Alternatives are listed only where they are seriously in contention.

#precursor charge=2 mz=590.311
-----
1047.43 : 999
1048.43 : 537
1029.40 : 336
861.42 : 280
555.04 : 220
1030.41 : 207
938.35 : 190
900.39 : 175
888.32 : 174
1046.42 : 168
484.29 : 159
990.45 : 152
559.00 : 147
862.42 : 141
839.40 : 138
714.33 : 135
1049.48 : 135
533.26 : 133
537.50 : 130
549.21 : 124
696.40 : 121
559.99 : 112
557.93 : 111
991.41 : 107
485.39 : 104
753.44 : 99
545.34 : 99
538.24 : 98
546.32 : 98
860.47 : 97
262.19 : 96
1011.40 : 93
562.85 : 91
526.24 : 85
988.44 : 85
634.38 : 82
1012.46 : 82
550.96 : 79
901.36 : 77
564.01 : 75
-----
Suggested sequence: K(+4.03)GEFETGFEK(+4.03) (confidence 99%)
Modifications: a SILAC label on K1 and a SILAC label on K10
Elemental formula: C53H70[2H]8N12O18
Monoisotopic mass: 1178.6059 Da
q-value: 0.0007
Observed mass: 1178.607 Da
Residues the ladder does not order: E5-T6
Assignments:
mz,ion
262.19,y2-H2O+
484.29,y4+
696.40,b6+
714.33,y6+
753.44,b7+
861.42,y7+
862.42,y7+ isotope
900.39,b8+
901.36,b8+ isotope
990.45,y8+
991.41,y8+ isotope
1011.40,b9-H2O+
1029.40,b9+
1047.43,y9+
1048.43,y9+ isotope

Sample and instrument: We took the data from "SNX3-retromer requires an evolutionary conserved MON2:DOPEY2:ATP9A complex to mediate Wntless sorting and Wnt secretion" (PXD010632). Source organism: Homo sapiens. The study identifies interaction partners of the retromer-associated sorting nexin SNX3 in human cells to understand how SNX3-retromer sorts the Wnt chaperone Wntless. GFP, GFP-SNX3 and GFP-SNX12 expressing RPE-1 cells were SILAC-labelled, immunoisolated with GFP traps, pooled and analysed together in one multiplexed LC-MS/MS dataset. The digest was prepared with trypsin. Instrument and fragmentation method: LTQ Orbitrap Velos, CID. Expect fragment mass errors of up to 0.5 m/z.